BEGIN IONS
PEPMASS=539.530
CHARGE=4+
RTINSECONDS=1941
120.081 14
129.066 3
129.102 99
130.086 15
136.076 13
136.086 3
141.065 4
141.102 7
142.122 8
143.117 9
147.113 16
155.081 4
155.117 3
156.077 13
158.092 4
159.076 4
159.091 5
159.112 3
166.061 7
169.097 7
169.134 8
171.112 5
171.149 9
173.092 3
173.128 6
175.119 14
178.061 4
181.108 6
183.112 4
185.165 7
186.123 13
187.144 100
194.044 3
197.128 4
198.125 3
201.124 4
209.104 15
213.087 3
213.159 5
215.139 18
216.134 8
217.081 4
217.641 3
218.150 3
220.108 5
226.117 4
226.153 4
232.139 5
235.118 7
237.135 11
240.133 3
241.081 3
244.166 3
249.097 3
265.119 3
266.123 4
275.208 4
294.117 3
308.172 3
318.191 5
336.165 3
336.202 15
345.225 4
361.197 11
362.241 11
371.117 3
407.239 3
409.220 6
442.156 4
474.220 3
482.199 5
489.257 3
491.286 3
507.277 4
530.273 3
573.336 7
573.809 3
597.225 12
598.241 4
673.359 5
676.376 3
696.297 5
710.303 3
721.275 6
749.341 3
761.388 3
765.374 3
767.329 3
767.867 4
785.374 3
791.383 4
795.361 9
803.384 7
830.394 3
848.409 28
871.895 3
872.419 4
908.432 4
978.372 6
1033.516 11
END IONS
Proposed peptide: TLVVHAGTDDLGKGGNEESKK
Certainty: 0.99
Elemental formula: C90H151N27O34
Monoisotopic mass: 2154.0917 Da
Explained intensity: 46%
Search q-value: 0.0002
Neutral mass: 2154.091 Da
Order not fixed by the main ion series: T1-L2, V3-H5, G7-D10, G12-K13, G15-E17
Ion assignments:
mz,ion
187.144,a2+
129.102,y1-H2O+
848.409,y8+
215.139,b2+
147.113,y1+
130.086,y1-NH3+
336.202,VVH internal
362.241,y3+
1033.516,y10+
803.384,y16++
791.383,y7+
275.208,y2+
767.867,y15++
197.128,b2-H2O+
266.123,HAG internal
474.220,EESK internal
830.394,y8-H2O+
308.172,VHA internal
491.286,y4+
407.239,VVHA internal
573.809,y11++

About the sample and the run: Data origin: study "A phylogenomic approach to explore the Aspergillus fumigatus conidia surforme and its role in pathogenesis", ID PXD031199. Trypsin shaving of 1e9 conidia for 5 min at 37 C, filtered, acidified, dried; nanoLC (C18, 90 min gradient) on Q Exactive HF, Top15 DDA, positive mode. Recorded for this sample: material: conidial surface peptides (trypsin shaving); medium: potato dextrose agar. Proteins were proteolysed with trypsin. Measurements were performed with Q Exactive HF as the instrument.